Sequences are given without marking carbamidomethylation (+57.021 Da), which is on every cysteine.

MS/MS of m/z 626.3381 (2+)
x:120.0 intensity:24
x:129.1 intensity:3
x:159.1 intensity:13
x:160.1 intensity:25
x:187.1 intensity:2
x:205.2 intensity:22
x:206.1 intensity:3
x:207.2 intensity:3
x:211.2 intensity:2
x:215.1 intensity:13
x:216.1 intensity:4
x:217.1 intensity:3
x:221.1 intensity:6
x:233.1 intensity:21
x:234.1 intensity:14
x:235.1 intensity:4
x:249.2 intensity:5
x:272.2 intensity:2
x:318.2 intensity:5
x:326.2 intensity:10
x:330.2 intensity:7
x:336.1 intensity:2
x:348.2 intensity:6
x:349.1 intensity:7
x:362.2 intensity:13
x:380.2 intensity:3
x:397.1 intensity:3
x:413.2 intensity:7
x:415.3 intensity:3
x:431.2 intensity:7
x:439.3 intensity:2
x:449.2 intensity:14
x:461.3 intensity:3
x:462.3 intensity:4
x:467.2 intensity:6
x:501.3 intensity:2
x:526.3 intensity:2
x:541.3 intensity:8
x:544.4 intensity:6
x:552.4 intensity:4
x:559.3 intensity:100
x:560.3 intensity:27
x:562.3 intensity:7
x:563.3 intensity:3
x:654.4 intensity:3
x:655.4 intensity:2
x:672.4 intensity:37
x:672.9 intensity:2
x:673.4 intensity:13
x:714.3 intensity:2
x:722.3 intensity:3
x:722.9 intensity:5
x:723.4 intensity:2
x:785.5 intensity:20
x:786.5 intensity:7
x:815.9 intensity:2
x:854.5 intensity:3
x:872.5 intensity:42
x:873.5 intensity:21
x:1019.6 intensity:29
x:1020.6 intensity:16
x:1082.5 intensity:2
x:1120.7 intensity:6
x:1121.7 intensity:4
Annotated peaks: 234.1 is y2 | 349.1 is y3 | 462.3 is y4 | 559.3 is y5 | 672.4 is y6 | 785.5 is y7 | 872.5 is y8 | 1019.6 is y9 | 1120.7 is y10 | 233.1 is b2 | 380.2 is b3 | 467.2 is b4 | 129.1 is y1-H2O | 541.3 is y5-H2O | 654.4 is y6-H2O | 854.5 is y8-H2O | 215.1 is b2-H2O | 362.2 is b3-H2O | 449.2 is b4-H2O | 562.3 is b5-H2O | 205.2 is a2 | 120.0 is F immonium | 560.3 is y5 iso1 | 563.3 is b5-H2O iso1 | 786.5 is y7 iso1 | 873.5 is y8 iso1 | 1020.6 is y9 iso1 | 1121.7 is y10 iso1
Best hit: MTFSIIPLDSK
Certainty: secure
Formula: C57H94N12O17S
Precursor error: +2.9 ppm
Cleavages seen: 9 of 10
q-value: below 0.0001
Neutral mass: 1250.662 Da
Residues the ladder does not order: S10-K11

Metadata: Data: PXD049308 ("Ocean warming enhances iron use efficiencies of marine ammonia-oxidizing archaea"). Taxon: Nitrosopumilus maritimus SCM1. Experimental condition: strain: SCM1; material: whole cells; medium: trace metal clean medium with 1 mM ammonia. The protein sample was treated with trypsin for digestion. Instrument | Orbitrap Fusion. Fragment tolerance: 0.5 m/z.